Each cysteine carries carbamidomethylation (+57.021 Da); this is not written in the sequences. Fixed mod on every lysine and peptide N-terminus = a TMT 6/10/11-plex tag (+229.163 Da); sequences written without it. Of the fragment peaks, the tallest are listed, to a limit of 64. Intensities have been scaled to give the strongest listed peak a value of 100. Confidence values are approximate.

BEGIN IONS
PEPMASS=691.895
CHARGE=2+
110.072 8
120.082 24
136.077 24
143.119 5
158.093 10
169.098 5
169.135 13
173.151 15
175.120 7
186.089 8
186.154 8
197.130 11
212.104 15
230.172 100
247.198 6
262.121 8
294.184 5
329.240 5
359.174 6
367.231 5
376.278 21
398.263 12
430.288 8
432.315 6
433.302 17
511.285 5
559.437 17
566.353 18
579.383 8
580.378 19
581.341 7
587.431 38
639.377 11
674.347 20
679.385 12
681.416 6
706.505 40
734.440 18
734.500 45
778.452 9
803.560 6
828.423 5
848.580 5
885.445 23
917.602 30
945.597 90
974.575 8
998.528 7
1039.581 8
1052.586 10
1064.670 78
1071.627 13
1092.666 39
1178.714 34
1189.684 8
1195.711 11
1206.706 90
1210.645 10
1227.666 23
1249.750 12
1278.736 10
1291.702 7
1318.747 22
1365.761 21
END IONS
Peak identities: 587.431 b1 | 734.500 b2 | 945.597 b4 | 1092.666 b5 | 1206.706 b6 | 639.377 b7++ | 1189.684 b6-NH3 | 559.437 a1 | 706.505 a2 | 803.560 a3 | 917.602 a4 | 1064.670 a5 | 1178.714 a6 | 359.174 int. FPN | 120.082 immonium F | 230.172 whole tag
Best candidate: KFPNFNAS
Estimated probability: 95%
Alternatives: none
Intensity explained: 55%; Cleavages seen: 6 of 7; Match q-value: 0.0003; Neutral mass: 1381.775 Da; Peptide ends: one end was not made by the enzyme

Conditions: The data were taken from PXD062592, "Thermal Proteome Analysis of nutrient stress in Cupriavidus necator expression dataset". The material is from Cupriavidus necator H16. Recorded for this sample: strain: H16; material: cells. Digestion: trypsin. MS instrument: Q Exactive. These are deconvoluted peaks, so an ion of higher charge, the precursor included, can appear at its 1+ m/z.